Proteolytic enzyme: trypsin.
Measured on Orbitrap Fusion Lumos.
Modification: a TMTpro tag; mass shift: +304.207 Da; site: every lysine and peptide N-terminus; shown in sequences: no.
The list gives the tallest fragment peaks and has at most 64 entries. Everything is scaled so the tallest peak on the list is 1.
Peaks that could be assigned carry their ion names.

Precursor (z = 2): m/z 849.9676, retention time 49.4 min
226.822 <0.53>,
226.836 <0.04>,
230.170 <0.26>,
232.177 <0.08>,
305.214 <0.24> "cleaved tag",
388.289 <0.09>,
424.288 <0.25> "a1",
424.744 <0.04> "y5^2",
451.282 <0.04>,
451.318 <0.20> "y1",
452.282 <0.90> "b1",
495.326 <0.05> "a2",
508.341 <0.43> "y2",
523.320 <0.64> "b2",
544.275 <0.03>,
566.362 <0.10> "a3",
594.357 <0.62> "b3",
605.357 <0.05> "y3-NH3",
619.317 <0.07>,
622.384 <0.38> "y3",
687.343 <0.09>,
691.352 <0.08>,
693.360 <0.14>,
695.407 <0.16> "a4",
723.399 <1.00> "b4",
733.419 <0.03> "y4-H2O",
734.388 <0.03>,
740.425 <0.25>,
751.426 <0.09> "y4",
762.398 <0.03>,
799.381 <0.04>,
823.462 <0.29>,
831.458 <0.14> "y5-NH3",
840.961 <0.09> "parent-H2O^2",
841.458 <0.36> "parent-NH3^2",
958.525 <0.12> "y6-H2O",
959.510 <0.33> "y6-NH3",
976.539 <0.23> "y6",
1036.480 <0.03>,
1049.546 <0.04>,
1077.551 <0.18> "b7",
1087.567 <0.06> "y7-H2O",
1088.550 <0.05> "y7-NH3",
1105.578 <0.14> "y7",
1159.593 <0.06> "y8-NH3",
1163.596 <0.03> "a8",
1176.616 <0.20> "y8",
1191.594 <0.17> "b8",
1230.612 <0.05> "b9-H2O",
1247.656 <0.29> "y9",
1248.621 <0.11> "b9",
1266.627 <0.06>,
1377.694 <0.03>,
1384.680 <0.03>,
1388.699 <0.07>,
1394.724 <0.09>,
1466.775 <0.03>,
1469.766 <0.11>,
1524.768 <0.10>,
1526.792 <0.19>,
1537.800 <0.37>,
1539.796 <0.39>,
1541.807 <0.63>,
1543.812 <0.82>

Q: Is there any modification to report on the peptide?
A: No, none to report.

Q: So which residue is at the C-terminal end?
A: Lysine (K)

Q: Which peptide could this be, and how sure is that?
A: {"FAAEQPENGK": "99%"}